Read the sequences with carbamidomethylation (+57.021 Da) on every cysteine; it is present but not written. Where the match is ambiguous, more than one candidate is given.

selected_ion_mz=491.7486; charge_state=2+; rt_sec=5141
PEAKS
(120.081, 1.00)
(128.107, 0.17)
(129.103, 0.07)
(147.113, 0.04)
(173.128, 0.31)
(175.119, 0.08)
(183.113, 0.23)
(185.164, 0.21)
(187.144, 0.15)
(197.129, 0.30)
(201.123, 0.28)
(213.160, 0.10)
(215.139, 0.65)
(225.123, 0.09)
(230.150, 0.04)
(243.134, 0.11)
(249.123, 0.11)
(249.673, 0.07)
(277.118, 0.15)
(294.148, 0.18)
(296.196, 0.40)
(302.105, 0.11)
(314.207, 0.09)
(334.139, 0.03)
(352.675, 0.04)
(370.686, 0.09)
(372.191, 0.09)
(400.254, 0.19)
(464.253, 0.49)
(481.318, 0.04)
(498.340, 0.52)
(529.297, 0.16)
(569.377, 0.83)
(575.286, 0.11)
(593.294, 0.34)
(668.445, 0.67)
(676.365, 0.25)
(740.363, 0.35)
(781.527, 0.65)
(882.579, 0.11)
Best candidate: ELFEGLM[Oxidation]K, probability 99%
Modifications: oxidation on M7
Formula: C44H71N9O14S
Error: -1.5 ppm
Bonds covered: 5 of 7
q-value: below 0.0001
Protein: Glutamine--fructose-6-phosphate aminotransferase [isomerizing] (glmS, A0A3S6QRI9)
Location: 314-321
Neutral mass: 981.483 Da
Matched peaks: 120.081: imm. F, 129.103: y1-H2O+, 147.113: y1+, 215.139: a2+, 225.123: b2-H2O+, 230.150: y2-CH4SO+, 243.134: b2+, 277.118: y2-NH3+, 294.148: y2+, 334.139: FEG internal, 370.686: y6++, 372.191: b3-H2O+, 400.254: y4-CH4SO+, 464.253: y4+, 529.297: y5-CH4SO+, 575.286: y5-H2O+, 593.294: y5+, 676.365: y6-CH4SO+, 740.363: y6+
Probably mixed in: VTLVAPLIR (2+, m/z 491.33): 175.119: y1+, 201.123: b2+, 314.207: b3+, 498.340: y4+, 569.377: y5+, 668.445: y6+, 781.527: y7+, 882.579: y8+

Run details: Label-free proteomics of water kefir lactic acid bacteria (Lactobacillus nagelii and Lactobacillus hordei) grown alone or in co-culture with Saccharomyces cerevisiae, to predict metabolic exchange between bacteria and yeast. Cultures were grown in water kefir medium for 10 h in triplicate; this dataset holds a single-culture L. hordei run. Recorded for this sample: organism: Liquorilactobacillus hordei; strain: TMW 1.1822; material: whole culture cells; treatment: none (single culture); time: 10 hour; medium: water kefir medium. The protein sample was treated with trypsin for digestion. Precursors were fragmented using HCD; instrument: Q Exactive HF.